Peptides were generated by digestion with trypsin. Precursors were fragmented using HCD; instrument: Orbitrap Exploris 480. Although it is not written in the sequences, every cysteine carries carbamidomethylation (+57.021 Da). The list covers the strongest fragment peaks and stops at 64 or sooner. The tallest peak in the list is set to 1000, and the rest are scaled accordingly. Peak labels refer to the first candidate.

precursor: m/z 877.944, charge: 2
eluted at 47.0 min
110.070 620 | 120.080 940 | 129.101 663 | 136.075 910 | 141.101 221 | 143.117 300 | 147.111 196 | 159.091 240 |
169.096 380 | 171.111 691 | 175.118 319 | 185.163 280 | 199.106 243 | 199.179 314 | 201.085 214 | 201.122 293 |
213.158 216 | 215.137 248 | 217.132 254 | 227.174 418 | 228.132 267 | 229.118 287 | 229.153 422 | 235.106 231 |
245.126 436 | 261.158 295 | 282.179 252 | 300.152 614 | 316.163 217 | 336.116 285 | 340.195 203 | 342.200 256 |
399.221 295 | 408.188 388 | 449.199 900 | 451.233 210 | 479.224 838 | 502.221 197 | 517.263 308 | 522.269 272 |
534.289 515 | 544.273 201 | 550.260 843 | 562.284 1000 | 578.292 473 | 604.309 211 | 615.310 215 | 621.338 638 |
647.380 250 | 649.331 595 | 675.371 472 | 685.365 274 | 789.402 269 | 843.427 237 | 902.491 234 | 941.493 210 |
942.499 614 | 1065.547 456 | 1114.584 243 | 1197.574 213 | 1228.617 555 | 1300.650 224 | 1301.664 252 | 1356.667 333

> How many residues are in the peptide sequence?
It has 14 residues.

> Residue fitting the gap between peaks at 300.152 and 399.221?
Delta = 99.069; match: valine (V) (residue mass 99.068).

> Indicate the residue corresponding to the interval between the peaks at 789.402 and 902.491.
The separation is 113.089, consistent with leucine or isoleucine (L/I) at residue mass 113.084.

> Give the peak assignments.
136.075 = immonium Y | 143.117 = a2 | 171.111 = b2 | 175.118 = y1 | 300.152 = b3 | 399.221 = b4 | 789.402 = y6 | 902.491 = y7 | 1065.547 = y8 | 1228.617 = y9 | 1356.667 = y10

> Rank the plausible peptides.
VAEVQYYLDEIEKR
P(correct): 0.90

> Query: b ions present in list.
b2, b3 and b4.